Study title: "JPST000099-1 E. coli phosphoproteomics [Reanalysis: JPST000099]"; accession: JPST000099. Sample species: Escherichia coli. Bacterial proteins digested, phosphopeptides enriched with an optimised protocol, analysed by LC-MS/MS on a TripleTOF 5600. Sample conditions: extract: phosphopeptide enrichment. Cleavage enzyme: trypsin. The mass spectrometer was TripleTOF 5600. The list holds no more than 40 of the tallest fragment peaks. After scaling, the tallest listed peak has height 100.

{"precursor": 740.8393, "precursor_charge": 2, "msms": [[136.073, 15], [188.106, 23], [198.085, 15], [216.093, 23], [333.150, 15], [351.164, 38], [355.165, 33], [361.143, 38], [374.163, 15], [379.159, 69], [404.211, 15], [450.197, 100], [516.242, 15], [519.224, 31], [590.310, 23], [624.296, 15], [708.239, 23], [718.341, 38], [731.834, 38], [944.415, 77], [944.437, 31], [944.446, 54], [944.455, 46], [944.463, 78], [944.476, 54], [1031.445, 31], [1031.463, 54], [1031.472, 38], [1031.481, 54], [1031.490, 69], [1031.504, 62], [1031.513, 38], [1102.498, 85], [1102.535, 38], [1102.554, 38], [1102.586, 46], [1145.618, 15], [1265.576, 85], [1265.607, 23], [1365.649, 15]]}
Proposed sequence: NTYASPEQWQEK
Match probability: 0.99
Runners-up: none found
Modifications: none
Molecular formula: C65H93N17O23
Monoisotopic mass: 1479.6630 Da
Bonds covered: 6 of 11
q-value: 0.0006
From protein: Phosphoenolpyruvate carboxykinase (ATP) (pckA, Q8X733)
Position in protein: 498-509
Taxon: Escherichia coli
Precursor neutral mass: 1479.664 Da
Order not fixed by the main ion series: N1-T2, P6-E7, Q8-W9, Q10-K12
Interpreted peaks: 136.073 (immonium Y); 188.106 (a2); 198.085 (b2-H2O); 351.164 (a3); 379.159 (b3); 404.211 (y3); 450.197 (b4); 516.242 (y8^2); 519.224 (b5-H2O); 624.296 (y10-H2O^2); 718.341 (y5); 731.834 (prec-H2O^2); 944.446 (y7); 1031.481 (y8); 1102.498 (y9); 1265.576 (y10)